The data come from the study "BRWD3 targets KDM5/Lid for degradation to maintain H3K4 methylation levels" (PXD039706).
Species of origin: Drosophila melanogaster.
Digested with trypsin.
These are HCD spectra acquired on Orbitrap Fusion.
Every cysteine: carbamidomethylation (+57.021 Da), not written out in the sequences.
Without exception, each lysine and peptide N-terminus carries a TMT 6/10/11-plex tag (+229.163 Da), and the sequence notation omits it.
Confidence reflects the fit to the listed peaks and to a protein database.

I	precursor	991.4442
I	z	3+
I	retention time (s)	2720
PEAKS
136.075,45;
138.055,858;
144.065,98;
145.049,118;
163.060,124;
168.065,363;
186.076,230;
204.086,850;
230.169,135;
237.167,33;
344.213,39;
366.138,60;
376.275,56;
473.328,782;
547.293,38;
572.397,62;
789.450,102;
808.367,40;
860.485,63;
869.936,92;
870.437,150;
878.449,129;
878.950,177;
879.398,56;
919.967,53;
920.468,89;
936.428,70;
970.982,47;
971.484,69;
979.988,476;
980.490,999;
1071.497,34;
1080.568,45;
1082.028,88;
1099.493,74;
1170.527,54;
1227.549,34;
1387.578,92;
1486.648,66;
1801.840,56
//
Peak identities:
* 136.075 = Imm-Y
* 138.055 = oxonium HexNAc fragment
* 144.065 = oxonium HexNAc fragment
* 168.065 = oxonium HexNAc-2H2O
* 186.076 = oxonium HexNAc-H2O
* 204.086 = oxonium HexNAc
* 230.169 = cleaved tag
* 237.167 = y2^2
* 344.213 = b1
* 366.138 = oxonium HexHexNAc
* 376.275 = y1
* 473.328 = y2
* 572.397 = y3
* 789.450 = y5
* 860.485 = y6
* 878.449 = Y0^2
* 878.950 = Y0^2+i
* 979.988 = Y1^2
* 980.490 = Y1^2+i
* 1080.568 = y8
ID: N(HexNAc2Hex5)CTAGYAGCVPK
Estimated confidence: fairly confident
Share of listed intensity explained: 80%
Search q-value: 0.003
Neutral mass: 2971.311 Da